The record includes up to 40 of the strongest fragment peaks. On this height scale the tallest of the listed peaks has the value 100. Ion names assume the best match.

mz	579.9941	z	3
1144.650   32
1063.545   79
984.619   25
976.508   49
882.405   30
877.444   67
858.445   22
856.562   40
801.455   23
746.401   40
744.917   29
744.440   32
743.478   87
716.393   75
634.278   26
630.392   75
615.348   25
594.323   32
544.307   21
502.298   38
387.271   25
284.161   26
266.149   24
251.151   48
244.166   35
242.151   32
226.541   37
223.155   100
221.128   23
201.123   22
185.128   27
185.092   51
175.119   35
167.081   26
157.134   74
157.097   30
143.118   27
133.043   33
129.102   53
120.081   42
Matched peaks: y1 +R 175.119 | y3 +VI 387.271 | y4 +D 502.298 | y5 +K 630.392 | y6 +I 743.478 | y7 +I 856.562 | y8 +Q 984.619 | y9 +C[Carbamidomethyl] 1144.650 | b2 +HI 251.151 | b5 +ETI 594.323 | a2 223.155 | immonium C(cam) 133.043
Peptide: HIETIC[Carbamidomethyl]QIIKDVIR, probability 0.99
PTMs: carbamidomethylation on C6 | Monoisotopic mass: 1736.9607 Da | Share of listed intensity explained: 35% | Protein: PLP-dependent enzyme possibly involved in cell wall biogenesis (Ferpe_1104, H9UCG5) | Location: 345-358 | Species: Fervidobacterium pennivorans | Stretches of unproven order: H1-I2, E3-I5, V12-I13

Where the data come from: Sample source (organism): Fervidobacterium pennivorans DSM 9078. The sample: strain: DSM 9078; genome: CP003260. Enzymatic digestion was performed using trypsin. The mass spectrometer used for acquisition was Orbitrap Exploris 480.